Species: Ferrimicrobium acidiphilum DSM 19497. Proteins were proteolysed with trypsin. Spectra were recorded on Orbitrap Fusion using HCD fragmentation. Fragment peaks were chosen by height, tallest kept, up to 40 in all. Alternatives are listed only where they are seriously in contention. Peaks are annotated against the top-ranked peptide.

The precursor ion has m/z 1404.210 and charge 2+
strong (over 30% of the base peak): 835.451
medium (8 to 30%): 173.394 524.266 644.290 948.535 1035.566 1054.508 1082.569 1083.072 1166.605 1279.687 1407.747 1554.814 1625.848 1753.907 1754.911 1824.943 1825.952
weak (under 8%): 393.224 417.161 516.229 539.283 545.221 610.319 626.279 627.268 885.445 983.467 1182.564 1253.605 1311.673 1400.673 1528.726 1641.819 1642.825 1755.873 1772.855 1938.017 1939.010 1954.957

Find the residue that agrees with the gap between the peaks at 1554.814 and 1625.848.
The interval measures 71.034 and matches alanine (A), residue mass 71.037.

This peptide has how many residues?
25 residues long.

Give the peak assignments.
393.224	y3 +AFR
524.266	y4 +M
835.451	y7 +PTL
948.535	y8 +I
1035.566	y9 +S
1166.605	y10 +M
1279.687	y11 +I
1407.747	y12 +Q
1554.814	y13 +F
1625.848	y14 +A
1753.907	y15 +Q
1824.943	y16 +A
1938.017	y17 +L
1082.569	y19++ +PE
516.229	b5
644.290	b6 +Q
983.467	b9 +PEL
1054.508	b10 +A
1182.564	b11 +Q
1253.605	b12 +A
1400.673	b13 +F
1528.726	b14 +Q
1641.819	b15 +I
1772.855	b16 +M
626.279	b6-H2O
627.268	b6-NH3
1954.957	b18-H2O
417.161	internal-DTEA
539.283	internal-PELAQ
610.319	internal-PELAQA
1083.072	y19++ iso1
1642.825	b15 iso1
1754.911	y15 iso1
1825.952	y16 iso1
1939.010	y17 iso1

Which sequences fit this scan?
1. VDTEAQPELAQAFQIMSIPTLMAFR [99%]

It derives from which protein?
Thioredoxin (trxC, A0A0D8FYM1), residues 55 to 79.

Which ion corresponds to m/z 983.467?
It is b9 at m/z 983.467: the first 9 residues (VDTEAQPEL), charge 1+.